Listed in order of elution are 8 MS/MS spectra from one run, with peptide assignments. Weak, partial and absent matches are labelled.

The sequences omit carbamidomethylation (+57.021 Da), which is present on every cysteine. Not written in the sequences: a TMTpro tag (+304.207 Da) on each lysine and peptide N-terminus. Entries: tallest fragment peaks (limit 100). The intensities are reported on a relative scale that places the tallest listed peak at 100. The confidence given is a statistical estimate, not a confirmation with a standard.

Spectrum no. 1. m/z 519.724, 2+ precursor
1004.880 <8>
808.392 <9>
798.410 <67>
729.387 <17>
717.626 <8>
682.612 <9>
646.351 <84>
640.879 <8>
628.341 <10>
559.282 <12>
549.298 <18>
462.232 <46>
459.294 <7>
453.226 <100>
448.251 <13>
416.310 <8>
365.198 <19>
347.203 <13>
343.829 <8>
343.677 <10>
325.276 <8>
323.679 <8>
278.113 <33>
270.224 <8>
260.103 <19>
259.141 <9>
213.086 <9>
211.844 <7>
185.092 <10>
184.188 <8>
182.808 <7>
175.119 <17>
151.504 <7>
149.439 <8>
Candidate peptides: no peptide assigned
Precursor neutral mass: 1037.433 Da

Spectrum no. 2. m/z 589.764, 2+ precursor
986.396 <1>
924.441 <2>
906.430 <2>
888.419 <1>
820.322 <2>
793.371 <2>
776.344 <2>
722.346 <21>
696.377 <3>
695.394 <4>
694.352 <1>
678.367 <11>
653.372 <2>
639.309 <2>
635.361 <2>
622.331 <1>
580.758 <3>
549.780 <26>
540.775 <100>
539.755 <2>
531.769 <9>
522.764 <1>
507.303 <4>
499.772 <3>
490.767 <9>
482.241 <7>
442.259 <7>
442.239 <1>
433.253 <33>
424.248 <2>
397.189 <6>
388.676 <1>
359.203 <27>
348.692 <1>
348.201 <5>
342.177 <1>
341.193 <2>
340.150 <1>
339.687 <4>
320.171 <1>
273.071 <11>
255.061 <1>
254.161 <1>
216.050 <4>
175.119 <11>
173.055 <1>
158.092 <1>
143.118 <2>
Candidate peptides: unassigned
Precursor neutral mass: 1177.513 Da

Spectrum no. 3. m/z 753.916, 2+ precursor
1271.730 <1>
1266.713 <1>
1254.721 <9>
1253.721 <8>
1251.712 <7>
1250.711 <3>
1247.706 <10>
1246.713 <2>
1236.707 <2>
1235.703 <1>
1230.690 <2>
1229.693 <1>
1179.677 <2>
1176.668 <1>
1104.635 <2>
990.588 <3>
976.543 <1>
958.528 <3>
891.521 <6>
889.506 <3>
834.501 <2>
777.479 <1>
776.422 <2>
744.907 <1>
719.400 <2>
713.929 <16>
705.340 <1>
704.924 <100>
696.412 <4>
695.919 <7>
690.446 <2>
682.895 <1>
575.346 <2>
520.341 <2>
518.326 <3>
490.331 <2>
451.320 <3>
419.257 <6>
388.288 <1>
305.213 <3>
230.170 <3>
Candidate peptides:
* NVGGSGLS(ph)K - probable, 95%
Bonds covered: 7 of 8
Source protein: Purine-rich element-binding protein gamma (PURG, Q9UJV8)
Precursor neutral mass: 1505.817 Da
Peak labels: 451.320 (y1), 419.257 (b1), 518.326 (b2), 575.346 (b3), 719.400 (b5), 776.422 (b6), 889.506 (b7), 520.341 (y2-H3PO4), 690.446 (y4-H3PO4), 777.479 (y5-H3PO4), 834.501 (y6-H3PO4), 891.521 (y7-H3PO4), 990.588 (y8-H3PO4), 958.528 (b8-H3PO4), 490.331 (a2), 704.924 (p-H3PO4²⁺), 744.907 (p-H2O²⁺), 305.213 (whole tag)

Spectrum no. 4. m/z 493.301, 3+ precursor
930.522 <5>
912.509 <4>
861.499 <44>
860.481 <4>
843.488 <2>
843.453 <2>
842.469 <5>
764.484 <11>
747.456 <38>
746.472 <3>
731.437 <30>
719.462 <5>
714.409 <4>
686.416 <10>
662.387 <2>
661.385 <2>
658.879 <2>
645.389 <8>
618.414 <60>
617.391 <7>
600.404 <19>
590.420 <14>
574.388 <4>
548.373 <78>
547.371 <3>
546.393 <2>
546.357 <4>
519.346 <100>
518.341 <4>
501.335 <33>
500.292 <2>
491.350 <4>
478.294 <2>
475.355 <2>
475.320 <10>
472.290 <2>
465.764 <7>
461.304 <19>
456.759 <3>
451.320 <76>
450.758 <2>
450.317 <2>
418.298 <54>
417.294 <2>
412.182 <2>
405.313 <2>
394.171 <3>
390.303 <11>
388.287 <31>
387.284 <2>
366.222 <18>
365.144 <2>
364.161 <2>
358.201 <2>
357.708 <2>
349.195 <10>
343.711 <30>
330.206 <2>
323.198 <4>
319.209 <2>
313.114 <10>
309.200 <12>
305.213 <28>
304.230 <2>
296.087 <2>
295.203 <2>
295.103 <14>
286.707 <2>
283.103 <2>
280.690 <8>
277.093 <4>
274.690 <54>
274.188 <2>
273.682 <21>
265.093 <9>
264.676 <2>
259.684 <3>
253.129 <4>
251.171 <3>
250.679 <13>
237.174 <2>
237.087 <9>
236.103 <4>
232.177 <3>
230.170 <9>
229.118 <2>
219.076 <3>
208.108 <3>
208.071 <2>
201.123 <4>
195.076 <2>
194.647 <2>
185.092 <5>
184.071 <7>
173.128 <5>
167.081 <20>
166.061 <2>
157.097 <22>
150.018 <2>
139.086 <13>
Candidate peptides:
* LPSGSPSPK - outside chance, 35%
Precursor neutral mass: 1476.881 Da
Peak labels: 451.320 (y1), 548.373 (y2), 274.690 (y2²⁺), 418.298 (b1), 843.488 (b6), 930.522 (b7), 617.391 (y3-H2O), 309.200 (y3-H2O²⁺), 912.509 (b7-H2O), 390.303 (a1), 574.388 (a3), 305.213 (whole tag)

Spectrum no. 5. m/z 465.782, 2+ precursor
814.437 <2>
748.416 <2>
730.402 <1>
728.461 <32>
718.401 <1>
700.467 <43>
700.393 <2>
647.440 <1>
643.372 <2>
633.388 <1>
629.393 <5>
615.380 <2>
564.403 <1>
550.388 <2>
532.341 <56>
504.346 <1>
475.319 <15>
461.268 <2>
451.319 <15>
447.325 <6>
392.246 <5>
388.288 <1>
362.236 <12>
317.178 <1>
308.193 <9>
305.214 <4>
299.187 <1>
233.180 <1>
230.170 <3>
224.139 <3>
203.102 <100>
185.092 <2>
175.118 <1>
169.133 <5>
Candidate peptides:
* GLGPVPS - favoured, 65%
Precursor neutral mass: 929.549 Da
Peak labels: 203.102 (y2), 362.236 (b1), 475.319 (b2), 532.341 (b3), 629.393 (b4), 728.461 (b5), 185.092 (y2-H2O), 447.325 (a2), 504.346 (a3), 700.467 (a5), 305.214 (whole tag)

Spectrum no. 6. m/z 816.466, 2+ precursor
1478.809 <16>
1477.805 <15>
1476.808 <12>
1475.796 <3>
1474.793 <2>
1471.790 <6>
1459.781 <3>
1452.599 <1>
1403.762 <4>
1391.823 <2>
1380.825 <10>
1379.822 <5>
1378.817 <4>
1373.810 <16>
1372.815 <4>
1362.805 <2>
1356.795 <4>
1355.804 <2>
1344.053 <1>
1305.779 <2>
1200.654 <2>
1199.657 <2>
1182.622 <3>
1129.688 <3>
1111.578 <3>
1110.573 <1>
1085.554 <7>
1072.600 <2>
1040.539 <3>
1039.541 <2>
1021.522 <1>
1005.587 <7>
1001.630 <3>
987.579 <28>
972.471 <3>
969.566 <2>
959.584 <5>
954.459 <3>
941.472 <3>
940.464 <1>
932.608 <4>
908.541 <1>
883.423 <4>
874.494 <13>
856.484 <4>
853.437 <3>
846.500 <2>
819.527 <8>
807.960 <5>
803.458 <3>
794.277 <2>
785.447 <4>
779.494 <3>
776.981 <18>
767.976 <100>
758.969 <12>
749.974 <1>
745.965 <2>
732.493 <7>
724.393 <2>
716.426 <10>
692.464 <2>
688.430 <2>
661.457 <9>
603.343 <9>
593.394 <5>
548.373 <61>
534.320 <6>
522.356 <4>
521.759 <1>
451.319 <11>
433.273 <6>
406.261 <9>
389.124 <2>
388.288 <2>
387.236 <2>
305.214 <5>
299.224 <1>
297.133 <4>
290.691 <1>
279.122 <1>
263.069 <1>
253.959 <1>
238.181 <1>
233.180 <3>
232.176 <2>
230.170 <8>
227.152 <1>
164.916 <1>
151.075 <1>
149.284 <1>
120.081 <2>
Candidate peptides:
* QQYESVAAK - probable, 90%
Bonds covered: 7 of 8
Source protein: Vimentin (VIM, P08670)
Precursor neutral mass: 1630.917 Da
Peak labels: 451.319 (y1), 522.356 (y2), 593.394 (y3), 692.464 (y4), 779.494 (y5), 908.541 (y6), 1199.657 (y8), 433.273 (b1), 724.393 (b3), 853.437 (b4), 940.464 (b5), 1039.541 (b6), 1110.573 (b7), 1182.622 (y8-NH3), 1021.522 (b6-H2O), 807.960 (p-NH3²⁺), 305.214 (whole tag), 1200.654 (y8 M+1)

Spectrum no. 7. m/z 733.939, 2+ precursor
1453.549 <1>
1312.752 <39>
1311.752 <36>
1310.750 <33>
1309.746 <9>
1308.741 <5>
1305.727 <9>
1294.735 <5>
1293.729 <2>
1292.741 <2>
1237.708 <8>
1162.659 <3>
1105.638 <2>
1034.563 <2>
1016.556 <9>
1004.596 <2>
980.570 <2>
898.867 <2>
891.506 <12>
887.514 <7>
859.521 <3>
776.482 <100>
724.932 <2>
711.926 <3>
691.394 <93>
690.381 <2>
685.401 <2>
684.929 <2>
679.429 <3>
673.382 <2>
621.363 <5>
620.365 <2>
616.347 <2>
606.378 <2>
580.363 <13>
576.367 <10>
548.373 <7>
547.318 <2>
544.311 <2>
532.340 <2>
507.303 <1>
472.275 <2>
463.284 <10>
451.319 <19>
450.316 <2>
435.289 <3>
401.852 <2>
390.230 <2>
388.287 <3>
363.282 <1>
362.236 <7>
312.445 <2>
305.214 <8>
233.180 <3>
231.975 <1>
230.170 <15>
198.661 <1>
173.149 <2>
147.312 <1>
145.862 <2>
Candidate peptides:
* GTLDPVEK - secure, 98%
Bonds covered: 7 of 7
Source protein: Heat shock cognate 71 kDa protein (HSPA8, P11142)
Precursor neutral mass: 1465.863 Da
Peak labels: 451.319 (y1), 580.363 (y2), 679.429 (y3), 776.482 (y4), 891.506 (y5), 1004.596 (y6), 1105.638 (y7), 362.236 (b1), 463.284 (b2), 576.367 (b3), 691.394 (b4), 887.514 (b6), 1016.556 (b7), 673.382 (b4-H2O), 435.289 (a2), 548.373 (a3), 859.521 (a6), 724.932 (p-H2O²⁺), 305.214 (whole tag)

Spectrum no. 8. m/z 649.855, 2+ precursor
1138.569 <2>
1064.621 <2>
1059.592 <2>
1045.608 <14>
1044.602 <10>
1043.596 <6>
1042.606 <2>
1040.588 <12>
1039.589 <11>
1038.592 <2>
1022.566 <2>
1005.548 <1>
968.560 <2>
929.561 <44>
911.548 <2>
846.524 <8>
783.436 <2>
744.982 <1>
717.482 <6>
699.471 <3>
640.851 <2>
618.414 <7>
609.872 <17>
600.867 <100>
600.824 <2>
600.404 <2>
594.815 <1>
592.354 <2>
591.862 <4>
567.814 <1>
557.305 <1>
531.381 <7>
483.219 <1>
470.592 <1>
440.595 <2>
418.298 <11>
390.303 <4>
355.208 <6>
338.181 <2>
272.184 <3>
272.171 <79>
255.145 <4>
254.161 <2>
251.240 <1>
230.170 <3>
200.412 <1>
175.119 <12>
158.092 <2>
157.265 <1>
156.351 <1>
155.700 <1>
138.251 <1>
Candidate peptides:
* LLSVET(ph)PR - probable, 95%
Bonds covered: 7 of 7
Source protein: Death-associated protein kinase 1 (DAPK1, P53355)
Precursor neutral mass: 1297.695 Da
Peak labels: 175.119 (y1), 272.171 (y2), 418.298 (b1), 531.381 (b2), 618.414 (b3), 717.482 (b4), 846.524 (b5), 158.092 (y1-NH3), 254.161 (y2-H2O), 255.145 (y2-NH3), 355.208 (y3-H3PO4), 783.436 (y7-H3PO4), 600.404 (b3-H2O), 699.471 (b4-H2O), 929.561 (b6-H3PO4), 390.303 (a1), 600.867 (p-H3PO4²⁺), 640.851 (p-H2O²⁺)

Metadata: The sample originates from Homo sapiens. The protease used was trypsin. Run on Orbitrap Ascend, fragmented with HCD.